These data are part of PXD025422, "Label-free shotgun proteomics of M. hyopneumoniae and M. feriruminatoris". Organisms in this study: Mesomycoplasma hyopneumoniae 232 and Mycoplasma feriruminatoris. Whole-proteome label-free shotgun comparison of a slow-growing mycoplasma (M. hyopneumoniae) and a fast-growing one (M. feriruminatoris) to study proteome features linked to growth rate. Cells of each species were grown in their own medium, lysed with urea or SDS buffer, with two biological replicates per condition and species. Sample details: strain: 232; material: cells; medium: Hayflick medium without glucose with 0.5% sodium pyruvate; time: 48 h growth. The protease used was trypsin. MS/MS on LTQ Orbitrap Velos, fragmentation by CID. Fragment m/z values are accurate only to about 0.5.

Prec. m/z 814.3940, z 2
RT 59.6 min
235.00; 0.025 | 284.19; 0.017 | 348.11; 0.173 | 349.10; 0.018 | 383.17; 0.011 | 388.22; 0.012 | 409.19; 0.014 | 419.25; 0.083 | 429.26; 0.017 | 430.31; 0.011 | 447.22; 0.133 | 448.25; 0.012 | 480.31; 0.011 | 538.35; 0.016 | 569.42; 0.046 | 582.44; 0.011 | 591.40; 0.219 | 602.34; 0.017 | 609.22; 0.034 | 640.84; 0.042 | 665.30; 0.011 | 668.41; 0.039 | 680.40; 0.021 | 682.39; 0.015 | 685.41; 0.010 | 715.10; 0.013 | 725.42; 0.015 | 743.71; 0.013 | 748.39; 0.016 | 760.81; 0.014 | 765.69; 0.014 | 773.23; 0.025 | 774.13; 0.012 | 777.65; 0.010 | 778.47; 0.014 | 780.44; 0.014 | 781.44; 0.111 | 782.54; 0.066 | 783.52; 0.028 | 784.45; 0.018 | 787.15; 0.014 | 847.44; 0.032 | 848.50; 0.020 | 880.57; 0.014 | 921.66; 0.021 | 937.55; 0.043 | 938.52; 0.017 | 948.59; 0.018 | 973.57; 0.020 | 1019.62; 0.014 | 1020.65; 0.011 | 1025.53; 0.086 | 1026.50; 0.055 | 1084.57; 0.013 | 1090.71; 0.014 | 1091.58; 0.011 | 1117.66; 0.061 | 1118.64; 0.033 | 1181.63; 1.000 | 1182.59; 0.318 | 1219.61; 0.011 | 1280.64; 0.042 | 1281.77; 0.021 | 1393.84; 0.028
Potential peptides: {"SM(+15.99)IVPM(+15.99)GVTAAEYAR": 0.99}
Chemical formula: C69H114N18O23S2
Theoretical neutral mass: 1626.7746 Da
Precursor mass error: -0.7 ppm
Explained intensity: 74%
Bond coverage: 9 of 14
Neutral mass: 1626.773 Da
Order not fixed by the main ion series: S1-M2, P5-M6, A11-E12, Y13-R15
Labelled peaks:
- y11, 1181.63
- y11 isotope, 1182.59
- y11 2+ or y5-H2O, 591.40
- b3, 348.11
- b4, 447.22
- y7, 781.44
- a4, 419.25
- y7 isotope, 782.54
- y9, 937.55
- y12 2+, 640.84
- y12, 1280.64
- y5, 609.22
- b8, 847.44
- y13, 1393.84
- b2, 235.00
- y12 isotope, 1281.77
- y6, 680.40
- b8 isotope, 848.50
- y9 isotope, 938.52
- b7, 748.39
- b4 isotope, 448.25
- b12, 1219.61